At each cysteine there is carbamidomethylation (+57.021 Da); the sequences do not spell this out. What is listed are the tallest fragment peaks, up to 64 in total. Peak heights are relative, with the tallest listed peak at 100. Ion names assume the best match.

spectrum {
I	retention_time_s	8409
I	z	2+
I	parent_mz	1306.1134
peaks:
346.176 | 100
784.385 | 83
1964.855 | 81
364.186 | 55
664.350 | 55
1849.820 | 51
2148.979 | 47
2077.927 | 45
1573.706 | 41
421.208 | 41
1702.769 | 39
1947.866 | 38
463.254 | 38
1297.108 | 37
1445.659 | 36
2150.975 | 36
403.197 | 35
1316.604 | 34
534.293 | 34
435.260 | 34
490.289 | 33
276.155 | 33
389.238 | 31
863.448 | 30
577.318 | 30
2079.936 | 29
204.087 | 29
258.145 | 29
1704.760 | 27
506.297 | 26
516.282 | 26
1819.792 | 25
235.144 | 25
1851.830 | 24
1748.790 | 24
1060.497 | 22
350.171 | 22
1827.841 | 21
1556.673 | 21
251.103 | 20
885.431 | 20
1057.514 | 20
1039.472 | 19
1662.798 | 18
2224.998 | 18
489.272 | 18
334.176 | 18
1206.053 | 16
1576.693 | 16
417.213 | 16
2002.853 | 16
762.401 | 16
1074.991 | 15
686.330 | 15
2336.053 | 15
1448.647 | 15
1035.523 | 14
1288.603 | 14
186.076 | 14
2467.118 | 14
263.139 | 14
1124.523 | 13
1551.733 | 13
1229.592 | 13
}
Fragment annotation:
276.155	y(2)
389.238	y(3)
490.289	y(4)
577.318	y(5)
664.350	y(6)
863.448	y(8)
1035.523	y(10)
1551.733	y(14)
1702.769	y(15)
1849.820	y(16)
1964.855	y(17)
2077.927	y(18)
1039.472	y(18)++
2148.979	y(19)
1074.991	y(19)++
1124.523	y(20)++
1206.053	y(21)++
364.186	b(3)
463.254	b(4)
534.293	b(5)
762.401	b(7)
1060.497	b(9)
1448.647	b(12)
1576.693	b(13)
1748.790	b(15)
1947.866	b(17)
2336.053	b(21)
258.145	y(2)-H2O
346.176	b(3)-H2O
516.282	b(5)-H2O
435.260	a(4)
506.297	a(5)
1297.108	p-H2O++
235.144	internal YV-CO
251.103	internal SY
263.139	internal YV
334.176	internal YVA
350.171	internal SYV
421.208	internal SYVA
Proposed sequence: LSYVALDFEQEMQTAAQSSTLEK with a sodium ion in place of a proton (+21.982 Da) (unlocalised) (prob. 0.90)

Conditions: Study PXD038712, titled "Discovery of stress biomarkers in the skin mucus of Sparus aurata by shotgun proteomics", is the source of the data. The sample under study is from Sparus aurata. Recorded for this sample: material: skin mucus; treatment: hypoxia. The proteins were cleaved with trypsin. MS instrument: Q Exactive.